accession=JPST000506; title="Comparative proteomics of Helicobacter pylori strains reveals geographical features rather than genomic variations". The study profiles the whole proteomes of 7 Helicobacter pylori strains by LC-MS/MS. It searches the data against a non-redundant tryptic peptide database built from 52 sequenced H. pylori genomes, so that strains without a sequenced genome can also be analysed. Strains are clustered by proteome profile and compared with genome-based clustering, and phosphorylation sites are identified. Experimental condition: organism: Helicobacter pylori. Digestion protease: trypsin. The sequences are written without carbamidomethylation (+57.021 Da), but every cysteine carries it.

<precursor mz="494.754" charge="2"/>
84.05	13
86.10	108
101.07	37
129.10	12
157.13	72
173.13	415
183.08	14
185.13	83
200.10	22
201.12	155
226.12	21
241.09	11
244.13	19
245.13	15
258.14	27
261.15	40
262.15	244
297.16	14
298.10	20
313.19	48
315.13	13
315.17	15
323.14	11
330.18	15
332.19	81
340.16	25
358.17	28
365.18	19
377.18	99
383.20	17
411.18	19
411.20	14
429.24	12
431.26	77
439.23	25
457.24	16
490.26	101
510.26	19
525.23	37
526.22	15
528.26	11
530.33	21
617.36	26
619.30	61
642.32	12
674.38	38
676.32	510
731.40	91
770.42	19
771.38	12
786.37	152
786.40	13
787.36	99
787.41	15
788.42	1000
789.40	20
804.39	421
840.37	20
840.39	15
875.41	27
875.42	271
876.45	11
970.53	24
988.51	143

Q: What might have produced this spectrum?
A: IAQGELDSR, 99%

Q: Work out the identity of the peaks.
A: a2 157.13, b2 185.13, int(AQ) 200.10, y2-17 245.13, y2 262.15, b3 313.19, int(QGE) 315.13, y3 377.18, y4 490.26, y5 619.30, y6 676.32, y7-18 786.37, y7-17 787.36, y7 804.39, y8 875.42

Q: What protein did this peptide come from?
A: ATP-dependent protease ATPase subunit HslU (hslU, O25254, Helicobacter pylori), residues 164 to 172.

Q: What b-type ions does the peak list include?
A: b2 and b3.